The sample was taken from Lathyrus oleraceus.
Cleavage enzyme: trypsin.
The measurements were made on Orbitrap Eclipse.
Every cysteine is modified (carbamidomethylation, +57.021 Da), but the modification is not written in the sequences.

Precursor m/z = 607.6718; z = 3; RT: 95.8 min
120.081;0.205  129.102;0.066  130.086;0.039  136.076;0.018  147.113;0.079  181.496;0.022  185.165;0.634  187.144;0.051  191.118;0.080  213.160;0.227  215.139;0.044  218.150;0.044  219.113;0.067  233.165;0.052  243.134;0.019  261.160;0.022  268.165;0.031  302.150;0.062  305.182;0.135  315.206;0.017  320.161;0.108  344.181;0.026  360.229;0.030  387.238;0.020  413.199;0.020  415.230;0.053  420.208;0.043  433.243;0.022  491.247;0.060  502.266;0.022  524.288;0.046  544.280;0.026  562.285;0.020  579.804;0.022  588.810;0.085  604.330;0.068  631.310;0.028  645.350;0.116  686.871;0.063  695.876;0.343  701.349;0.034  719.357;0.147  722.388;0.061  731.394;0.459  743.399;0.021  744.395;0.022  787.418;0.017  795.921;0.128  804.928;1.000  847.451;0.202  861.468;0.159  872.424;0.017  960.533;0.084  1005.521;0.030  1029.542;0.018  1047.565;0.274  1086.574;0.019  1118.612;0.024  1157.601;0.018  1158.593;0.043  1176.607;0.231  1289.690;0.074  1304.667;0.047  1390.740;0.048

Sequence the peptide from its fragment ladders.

A neutral mass of 1819.994 Da follows from the precursor at m/z 607.6718 with charge 3+.

y series, C-terminal residue first, counted from water plus a proton (19.018):
y1 147.113: +128.095 = K
y2 218.150: +71.037 = A
y3 305.182: +87.032 = S
y4 420.208: +115.026 = D
y5 491.247: +71.039 = A
y6 604.330: +113.083 = L/I
y7 719.357: +115.027 = D
y8 847.451: +128.094 = K
y9 960.533: +113.082 = L/I
y10 1047.565: +87.032 = S
y11 1176.607: +129.042 = E
y12 1289.690: +113.083 = L/I
y13 1390.740: +101.050 = T
Remaining mass between the last y ion and MH+: 430.26 = a gap (residues unknown)

b ladder, starting at 1.007 for a proton, read from the N-terminus:
b2 213.160: +212.153 = a mass that would fit L/I + V
b3 360.229: +147.069 = F
b? 861.468: +501.239 = a gap (residues unknown)

Across the two ladders, b 360.229 to the complement of y 1390.740: 71.04 = A

The steps fix <gap 212.153>FATLESLKDLADSAK, where a mass stands for residues that they leave open. L is written for L/I.

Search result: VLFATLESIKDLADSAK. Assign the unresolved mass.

VL accounts for the 212.153 gap (calc. 212.152).
Peptide mass: 1819.993 Da (calculated).

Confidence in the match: secure, 99%
Peak labels: 120.081 = imm F, 129.102 = y1-H2O, 130.086 = y1-NH3, 147.113 = y1, 185.165 = a2, 187.144 = internal TL-CO, 191.118 = internal FA-CO, 213.160 = b2, 215.139 = internal TL, 218.150 = y2, 219.113 = internal FA, 233.165 = internal LF-CO, 243.134 = internal LE, 261.160 = internal LF, 302.150 = internal FAT-H2O, 305.182 = y3, 320.161 = internal FAT, 344.181 = internal TLE, 360.229 = b3, 420.208 = y4, 433.243 = internal LFAT, 491.247 = y5, 524.288 = y10^2, 579.804 = y11-H2O^2, 588.810 = y11^2, 604.330 = y6, 645.350 = y12^2, 686.871 = y13-H2O^2, 695.876 = y13^2, 701.349 = y7-H2O, 719.357 = y7, 722.388 = y14-H2O^2, 731.394 = y14^2, 795.921 = y15-H2O^2, 804.928 = y15^2, 847.451 = y8, 861.468 = b8, 960.533 = y9, 1047.565 = y10, 1158.593 = y11-H2O, 1176.607 = y11, 1289.690 = y12, 1390.740 = y13